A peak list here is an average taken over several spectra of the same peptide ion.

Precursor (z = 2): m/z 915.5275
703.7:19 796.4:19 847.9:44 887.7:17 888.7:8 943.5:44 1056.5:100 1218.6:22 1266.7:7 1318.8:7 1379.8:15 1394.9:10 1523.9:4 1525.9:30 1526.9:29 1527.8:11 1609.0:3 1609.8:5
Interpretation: [iTRAQ8plex]-MC[Carbamidomethyl]EAFIPLLK[iTRAQ8plex]
How sure: high
Molecular formula: C70[13C]14H140N18[15N]2O20S2
Matched intensity: 56%
Cleavages seen: 6 of 9
Source protein: (+)-neomenthol dehydrogenase (SDR1, Q9M2E2)
Protein positions: 143-152
Species: Arabidopsis thaliana
Stretches of unproven order: C2-A4, P7-L8
Ion assignments: 796.4 b4+, 887.7 y5+, 888.7 y5+ iso1, 943.5 b5+, 1056.5 b6+, 1266.7 b8+, 1379.8 b9+, 1394.9 y9+

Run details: The origin of the sample is Arabidopsis thaliana. Fragmentation was done with CID. Fragments were measured at unit resolution, so match them within 0.5 m/z.